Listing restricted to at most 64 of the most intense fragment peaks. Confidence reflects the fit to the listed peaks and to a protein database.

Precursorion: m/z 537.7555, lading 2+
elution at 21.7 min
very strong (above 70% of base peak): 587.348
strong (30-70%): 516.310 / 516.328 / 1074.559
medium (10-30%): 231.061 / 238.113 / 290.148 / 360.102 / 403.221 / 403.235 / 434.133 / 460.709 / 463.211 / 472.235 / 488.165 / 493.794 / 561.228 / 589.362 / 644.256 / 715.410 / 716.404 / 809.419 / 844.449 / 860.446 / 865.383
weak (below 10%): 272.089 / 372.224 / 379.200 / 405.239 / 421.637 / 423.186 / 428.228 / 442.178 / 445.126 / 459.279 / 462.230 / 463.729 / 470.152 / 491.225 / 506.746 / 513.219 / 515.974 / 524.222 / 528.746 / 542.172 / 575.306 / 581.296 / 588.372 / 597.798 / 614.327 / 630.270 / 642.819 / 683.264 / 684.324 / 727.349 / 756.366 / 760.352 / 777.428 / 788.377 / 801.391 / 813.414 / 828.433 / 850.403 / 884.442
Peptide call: DDEQAILDR - high, 99%
Mass error: -2.3 ppm | Bonds covered: 6 of 8 | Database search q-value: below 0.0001 | Species: Brucella abortus | Neutral mass: 1073.496 Da | Order not shown by the fragments: D8-R9
What each peak is: b2+ at 231.061, y2+ at 290.148, b3+ at 360.102, y3+ at 403.235, b4-H2O+ at 470.152, b4+ at 488.165, y4+ at 516.310, precursor-H2O++ at 528.746, b5-NH3+ at 542.172, y5+ at 587.348, y6+ at 715.410, y7+ at 844.449

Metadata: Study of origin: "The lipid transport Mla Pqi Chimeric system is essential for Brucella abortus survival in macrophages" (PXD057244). Sample from Brucella abortus. Experimental condition: material: cell lysate; extract: Strep-tag affinity pull-down of MpcA (MagStrep XT beads). Digested with trypsin. Acquisition instrument: timsTOF Pro.